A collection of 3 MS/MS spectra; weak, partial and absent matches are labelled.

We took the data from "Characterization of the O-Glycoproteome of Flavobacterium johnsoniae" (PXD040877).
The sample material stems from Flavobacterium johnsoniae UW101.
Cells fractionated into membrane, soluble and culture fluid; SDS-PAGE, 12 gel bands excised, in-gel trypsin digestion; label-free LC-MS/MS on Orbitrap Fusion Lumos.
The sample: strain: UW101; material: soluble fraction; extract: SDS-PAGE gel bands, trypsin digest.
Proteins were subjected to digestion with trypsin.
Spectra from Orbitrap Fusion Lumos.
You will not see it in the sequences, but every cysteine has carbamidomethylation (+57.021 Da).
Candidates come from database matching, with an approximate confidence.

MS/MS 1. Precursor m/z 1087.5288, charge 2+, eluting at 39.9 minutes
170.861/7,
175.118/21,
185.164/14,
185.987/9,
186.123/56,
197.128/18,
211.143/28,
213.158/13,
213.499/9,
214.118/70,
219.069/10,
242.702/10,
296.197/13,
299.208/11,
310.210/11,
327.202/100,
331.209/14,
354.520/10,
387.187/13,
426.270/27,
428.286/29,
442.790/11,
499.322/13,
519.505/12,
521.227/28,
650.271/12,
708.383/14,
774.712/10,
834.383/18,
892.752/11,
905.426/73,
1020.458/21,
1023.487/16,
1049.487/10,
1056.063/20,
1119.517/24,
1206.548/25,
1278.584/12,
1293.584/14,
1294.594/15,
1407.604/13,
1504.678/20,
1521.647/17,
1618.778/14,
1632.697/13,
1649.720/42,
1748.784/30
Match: NVLVVGANNSSVDAALECWR
Confidence in the match: 0.99
Also possible: none close
Molecular formula: C92H148N28O31S
Intensity explained: 64%
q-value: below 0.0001
Protein match: FAD-dependent pyridine nucleotide-disulphide oxidoreductase (Fjoh_2792, A5FG61)
Location: 160-179
Order not fixed by the main ion series: N1-V2, G6-A7, A15-L16, C18-W19
Matched peaks:
- 175.118: y(1)
- 185.164: VL-CO internal
- 186.123: a(2)
- 213.158: VL internal
- 214.118: b(2)
- 299.208: a(3)
- 327.202: b(3)
- 426.270: b(4)
- 521.227: y(3)
- 650.271: y(4)
- 834.383: y(6)
- 905.426: y(7)
- 1020.458: y(8)
- 1119.517: y(9)
- 1206.548: y(10)
- 1293.584: y(11)
- 1294.594: y(11) M+1
- 1521.647: y(13)
- 1632.697: y(15)-NH3
- 1649.720: y(15)
- 1748.784: y(16)

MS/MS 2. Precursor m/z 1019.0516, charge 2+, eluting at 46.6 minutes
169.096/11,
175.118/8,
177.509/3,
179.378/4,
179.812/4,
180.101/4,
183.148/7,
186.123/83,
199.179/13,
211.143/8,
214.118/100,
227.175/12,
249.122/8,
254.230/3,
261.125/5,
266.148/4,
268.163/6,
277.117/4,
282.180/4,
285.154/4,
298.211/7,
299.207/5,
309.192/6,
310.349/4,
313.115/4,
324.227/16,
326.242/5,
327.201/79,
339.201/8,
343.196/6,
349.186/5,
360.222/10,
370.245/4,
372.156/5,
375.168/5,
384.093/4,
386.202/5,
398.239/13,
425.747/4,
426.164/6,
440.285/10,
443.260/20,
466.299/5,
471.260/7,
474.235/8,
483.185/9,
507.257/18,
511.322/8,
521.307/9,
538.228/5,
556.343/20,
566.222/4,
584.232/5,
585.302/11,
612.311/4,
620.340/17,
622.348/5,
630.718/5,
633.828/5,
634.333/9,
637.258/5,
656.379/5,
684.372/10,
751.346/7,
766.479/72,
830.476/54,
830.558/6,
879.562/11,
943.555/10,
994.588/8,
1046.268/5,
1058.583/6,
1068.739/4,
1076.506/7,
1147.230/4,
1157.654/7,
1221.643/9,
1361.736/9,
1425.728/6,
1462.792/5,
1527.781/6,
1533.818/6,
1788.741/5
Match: NVIIATGFYDIPILM[Oxidation]NVK
Confidence in the match: 0.99
Also possible: none close
Molecular formula: C95H153N21O26S
Intensity explained: 75%
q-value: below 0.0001
Protein match: FAD-dependent pyridine nucleotide-disulphide oxidoreductase (Fjoh_2792, A5FG61)
Location: 122-139
Order not fixed by the main ion series: N1-V2, G7-F8, P12-I13, N16-K18
Matched peaks:
- 183.148: IP-CO internal
- 186.123: a(2)
- 199.179: II-CO internal
- 211.143: IP internal
- 214.118: b(2)
- 227.175: II internal
- 261.125: LM[Oxidation] internal
- 298.211: IIA internal
- 299.207: a(3)
- 309.192: b(3)-H2O
- 324.227: IPI internal
- 326.242: VII internal
- 327.201: b(3)
- 343.196: y(3)-NH3
- 360.222: y(3)
- 375.168: LM[Oxidation]N internal
- 426.164: FYD internal
- 440.285: b(4)
- 443.260: y(4)-CH4SO
- 471.260: PILM[Oxidation] internal
- 474.235: LM[Oxidation]NV internal
- 483.185: GFYD internal
- 507.257: y(4)
- 511.322: b(5)
- 556.343: y(5)-CH4SO
- 585.302: PILM[Oxidation]N internal
- 620.340: y(5)
- 684.372: PILM[Oxidation]NV internal
- 766.479: y(7)-CH4SO
- 830.476: y(7)
- 879.562: y(8)-CH4SO
- 943.555: y(8)
- 994.588: y(9)-CH4SO
- 1058.583: y(9)
- 1157.654: y(10)-CH4SO
- 1221.643: y(10)
- 1361.736: y(12)-CH4SO
- 1425.728: y(12)
- 1462.792: y(13)-CH4SO
- 1533.818: y(14)-CH4SO

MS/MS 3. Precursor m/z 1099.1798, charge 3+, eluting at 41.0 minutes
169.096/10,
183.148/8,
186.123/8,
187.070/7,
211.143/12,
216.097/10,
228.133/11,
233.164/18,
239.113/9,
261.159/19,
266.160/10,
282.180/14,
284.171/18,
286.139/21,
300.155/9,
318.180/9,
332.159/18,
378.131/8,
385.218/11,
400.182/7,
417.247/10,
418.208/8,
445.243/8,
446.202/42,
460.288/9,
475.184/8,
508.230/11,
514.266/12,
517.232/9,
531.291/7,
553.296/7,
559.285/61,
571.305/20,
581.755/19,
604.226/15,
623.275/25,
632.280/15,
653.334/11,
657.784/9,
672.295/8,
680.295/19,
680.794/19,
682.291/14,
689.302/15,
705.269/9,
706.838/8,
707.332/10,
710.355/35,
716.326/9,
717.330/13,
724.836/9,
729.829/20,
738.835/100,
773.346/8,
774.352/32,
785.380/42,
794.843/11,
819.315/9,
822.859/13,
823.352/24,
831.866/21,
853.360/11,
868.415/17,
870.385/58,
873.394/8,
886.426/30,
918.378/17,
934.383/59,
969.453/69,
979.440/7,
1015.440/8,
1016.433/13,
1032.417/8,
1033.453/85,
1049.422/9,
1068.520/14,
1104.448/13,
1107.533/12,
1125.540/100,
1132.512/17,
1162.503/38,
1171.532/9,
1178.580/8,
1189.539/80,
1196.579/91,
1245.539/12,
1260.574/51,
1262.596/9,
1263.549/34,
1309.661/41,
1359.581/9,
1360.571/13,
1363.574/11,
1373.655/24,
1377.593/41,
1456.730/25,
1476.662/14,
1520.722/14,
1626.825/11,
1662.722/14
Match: PIAYNPETM[Oxidation]ETNVEGLFLAGVVCGGM[Oxidation]QTHK
Confidence in the match: 0.70
Also possible: none close
Matched peaks:
- 183.148: a(2)
- 187.070: EG internal
- 211.143: b(2)
- 216.097: TN internal
- 228.133: AGV internal
- 233.164: LF-CO internal
- 239.113: TH internal
- 261.159: LF internal
- 266.160: y(2)-H2O
- 282.180: b(3)
- 284.171: y(2)
- 286.139: VEG internal
- 300.155: EGL internal
- 318.180: GLF internal
- 378.131: ETM[Oxidation] internal
- 385.218: y(3)
- 400.182: NVEG internal
- 417.247: a(4)
- 445.243: b(4)
- 446.202: AYNP internal
- 475.184: PETM[Oxidation] internal
- 517.232: y(9)++
- 531.291: a(5)
- 559.285: b(5)
- 604.226: PETM[Oxidation]E internal
- 653.334: y(6)-CH4SO
- 705.269: PETM[Oxidation]ET internal
- 710.355: y(7)-CH4SO
- 717.330: y(6)
- 774.352: y(7)
- 785.380: b(7)
- 868.415: b(8)-H2O
- 870.385: y(8)-CH4SO
- 886.426: b(8)
- 934.383: y(8)
- 969.453: y(9)-CH4SO
- 1016.433: b(9)-NH3
- 1033.453: b(9)
- 1068.520: y(10)-CH4SO
- 1125.540: y(11)-CH4SO
- 1132.512: y(10)
- 1162.503: b(10)
- 1171.532: y(11)-H2O
- 1189.539: y(11)
- 1196.579: y(12)-CH4SO
- 1245.539: b(11)-H2O
- 1260.574: y(12)
- 1263.549: b(11)
- 1309.661: y(13)-CH4SO
- 1359.581: b(12)-H2O
- 1360.571: b(12)-NH3
- 1373.655: y(13)
- 1377.593: b(12)
- 1456.730: y(14)-CH4SO
- 1476.662: b(13)
- 1520.722: y(14)
- 1626.825: y(16)-CH4SO
- 1662.722: b(15)